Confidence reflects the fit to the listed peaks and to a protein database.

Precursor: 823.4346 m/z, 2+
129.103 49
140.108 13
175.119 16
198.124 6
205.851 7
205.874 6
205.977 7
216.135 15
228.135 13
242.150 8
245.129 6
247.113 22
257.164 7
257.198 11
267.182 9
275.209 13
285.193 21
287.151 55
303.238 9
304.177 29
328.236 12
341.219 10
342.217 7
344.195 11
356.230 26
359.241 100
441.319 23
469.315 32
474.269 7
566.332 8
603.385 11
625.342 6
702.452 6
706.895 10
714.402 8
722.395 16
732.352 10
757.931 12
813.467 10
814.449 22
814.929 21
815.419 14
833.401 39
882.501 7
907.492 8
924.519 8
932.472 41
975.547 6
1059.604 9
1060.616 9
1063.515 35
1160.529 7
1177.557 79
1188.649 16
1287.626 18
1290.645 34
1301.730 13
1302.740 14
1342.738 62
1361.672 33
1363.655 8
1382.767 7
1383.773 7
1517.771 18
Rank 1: KGVAINMVTEEDK[Propionyl]R (high)
Molecular formula: C69H120N20O24S
Calculated mass: 1644.8505 Da
Precursor error: +2.5 ppm
Cleavages seen: 11 of 13
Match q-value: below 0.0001
Residues the ladder does not order: G2-V3
Peak labels: y1 (175.119) | y2 (359.241) | y3 (474.269) | y5 (732.352) | y6 (833.401) | y7 (932.472) | y8 (1063.515) | y9 (1177.557) | y10 (1290.645) | y11 (1361.672) | y13 (1517.771) | b3 (285.193) | b4 (356.230) | b5 (469.315) | b7 (714.402) | b8 (813.467) | b12 (1287.626) | y2-NH3 (342.217) | y9-NH3 (1160.529) | b3-H2O (267.182) | b6-NH3 (566.332) | a3 (257.198) | a4 (328.236) | a5 (441.319) | precursor-NH3++ (814.929) | IN internal (228.135) | GVAI internal (341.219)

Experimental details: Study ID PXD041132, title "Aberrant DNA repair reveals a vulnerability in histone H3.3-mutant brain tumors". Sample source (organism): Homo sapiens. The sample: strain: U2OS; material: cells (histone gel bands from total extract). The peptides result from digestion with trypsin. Instrument: Q Exactive HF, HCD.